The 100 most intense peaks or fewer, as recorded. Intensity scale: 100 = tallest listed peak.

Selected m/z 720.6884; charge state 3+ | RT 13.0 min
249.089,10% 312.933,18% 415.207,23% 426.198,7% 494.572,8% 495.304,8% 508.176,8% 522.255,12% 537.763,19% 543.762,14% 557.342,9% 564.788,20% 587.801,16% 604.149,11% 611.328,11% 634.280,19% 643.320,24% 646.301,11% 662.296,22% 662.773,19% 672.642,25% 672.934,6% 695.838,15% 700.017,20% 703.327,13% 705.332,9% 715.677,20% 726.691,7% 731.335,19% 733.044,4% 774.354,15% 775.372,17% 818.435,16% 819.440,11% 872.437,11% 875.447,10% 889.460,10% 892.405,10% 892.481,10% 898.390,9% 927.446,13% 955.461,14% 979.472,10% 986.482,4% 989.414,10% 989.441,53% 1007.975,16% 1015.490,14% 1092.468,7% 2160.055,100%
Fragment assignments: 543.762 b10(2+), 557.342 y5-17, 643.320 y12(2+), 646.301 b5, 703.327 b6, 774.354 b7, 818.435 y7, 819.440 y7 13C, 872.437 y8-17, 889.460 y8, 986.482 y9-17, 989.441 b9
Possible sequences:
1) NREVM[Oxidation]GATNPANADEGTIRK, very likely, 90%
Modified residues: oxidation on M5; Mass error: +2.1 ppm; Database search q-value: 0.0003; Observed mass: 2159.043 Da; Stretches of unproven order: N1-M5, A11-N12, D14-K20

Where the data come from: The sample is from Brucella abortus. For digestion, trypsin was used. The spectra were recorded on timsTOF Pro.